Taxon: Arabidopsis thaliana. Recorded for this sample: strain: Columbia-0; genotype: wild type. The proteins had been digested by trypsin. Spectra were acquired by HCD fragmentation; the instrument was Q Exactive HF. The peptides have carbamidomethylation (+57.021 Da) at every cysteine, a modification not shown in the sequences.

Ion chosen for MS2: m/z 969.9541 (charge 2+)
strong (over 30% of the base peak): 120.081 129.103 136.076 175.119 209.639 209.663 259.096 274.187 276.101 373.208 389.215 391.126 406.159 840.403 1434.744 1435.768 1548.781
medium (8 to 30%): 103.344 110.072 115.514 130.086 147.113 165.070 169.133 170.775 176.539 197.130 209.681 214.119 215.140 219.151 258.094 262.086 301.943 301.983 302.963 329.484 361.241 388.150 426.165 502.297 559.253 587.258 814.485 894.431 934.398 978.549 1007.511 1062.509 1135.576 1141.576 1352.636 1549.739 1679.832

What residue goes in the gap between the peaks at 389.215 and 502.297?
Gap of 113.082 observed, consistent with residue mass 113.084 for leucine or isoleucine (L/I).

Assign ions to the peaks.
imm F (120.08), b3 (391.13), y2 (274.19), y3 (389.22), y1 (175.12), b2 (276.10), y13 (1548.78), y11 (1352.64), b5 (587.26), y4 (502.30), y7 (814.49), a5 (559.25), b2-H2O (258.09)

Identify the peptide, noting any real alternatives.
M[Oxidation]QDPVFM[Oxidation]DEAQLIDVR, firm

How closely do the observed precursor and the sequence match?
Expected m/z 969.9504; deviation +3.8 ppm.

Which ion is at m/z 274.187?
The ion at m/z 274.187 is y2, corresponding to the last 2 residues (VR), charge 1+.

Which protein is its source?
Rhodanese-like/PpiC domain-containing protein 12, chloroplastic (At5g19370, Q93WI0), residues 200 to 215 (other genes whose proteins hold it: 3).